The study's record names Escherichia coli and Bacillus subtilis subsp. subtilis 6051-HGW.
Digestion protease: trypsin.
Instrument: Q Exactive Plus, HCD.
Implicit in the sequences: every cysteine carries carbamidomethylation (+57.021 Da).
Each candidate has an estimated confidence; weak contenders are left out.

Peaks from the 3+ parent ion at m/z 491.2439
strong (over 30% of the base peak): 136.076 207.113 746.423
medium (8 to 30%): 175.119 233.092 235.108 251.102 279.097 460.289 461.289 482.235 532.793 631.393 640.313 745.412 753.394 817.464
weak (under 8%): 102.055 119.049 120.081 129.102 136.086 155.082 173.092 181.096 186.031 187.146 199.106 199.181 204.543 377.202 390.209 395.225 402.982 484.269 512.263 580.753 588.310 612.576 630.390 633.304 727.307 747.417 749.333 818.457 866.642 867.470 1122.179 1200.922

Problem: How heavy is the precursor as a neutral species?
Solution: The m/z less the proton mass (1.00728), all multiplied by 3, is 1470.710 Da.

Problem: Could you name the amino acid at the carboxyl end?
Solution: Arginine, R.

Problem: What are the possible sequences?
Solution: YDEPTLIQHAER - high

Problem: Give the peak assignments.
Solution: {"175.119": "y1", "512.263": "y4", "640.313": "y5", "753.394": "y6", "377.202": "y6²⁺", "484.269": "y8²⁺", "532.793": "y9²⁺", "279.097": "b2", "588.310": "y10-H2O²⁺", "251.102": "a2", "181.096": "int PT-H2O", "199.106": "int PT", "102.055": "immonium E", "136.076": "immonium Y"}